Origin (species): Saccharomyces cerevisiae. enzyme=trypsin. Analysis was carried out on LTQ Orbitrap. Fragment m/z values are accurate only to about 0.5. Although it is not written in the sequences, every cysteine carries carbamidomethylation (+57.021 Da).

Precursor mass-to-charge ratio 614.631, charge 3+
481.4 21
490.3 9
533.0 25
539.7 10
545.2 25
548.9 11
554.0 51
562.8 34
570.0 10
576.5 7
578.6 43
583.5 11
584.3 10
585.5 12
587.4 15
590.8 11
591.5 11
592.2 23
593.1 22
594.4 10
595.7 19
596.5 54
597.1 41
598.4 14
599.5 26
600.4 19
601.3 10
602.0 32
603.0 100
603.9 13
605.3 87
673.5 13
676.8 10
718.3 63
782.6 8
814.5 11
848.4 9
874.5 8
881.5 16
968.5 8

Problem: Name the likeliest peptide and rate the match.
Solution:
#1 RQFIQSNSYIDDNNK	99%

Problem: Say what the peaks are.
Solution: y4 at 490.3, y5 at 605.3, y6 at 718.3, y7 at 881.5, y8 at 968.5, y10(2+) at 585.5, b4 at 545.2, b5 at 673.5, b7 at 874.5, b8(2+) at 481.4, b9(2+) at 562.8, b11(2+) at 676.8, b14(2+) at 848.4, y10-H2O(2+) at 576.5, b13-H2O(2+) at 782.6

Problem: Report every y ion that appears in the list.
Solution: y4, y5, y6, y7, y8 and y10.

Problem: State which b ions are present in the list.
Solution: b4, b5, b7, b8, b9, b11 and b14.

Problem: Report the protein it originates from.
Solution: Probable dipeptidyl peptidase 3 (YOL057W, Q08225), residues 675 to 689.

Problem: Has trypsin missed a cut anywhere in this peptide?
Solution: Cleavage did not occur after R1; the total is 1.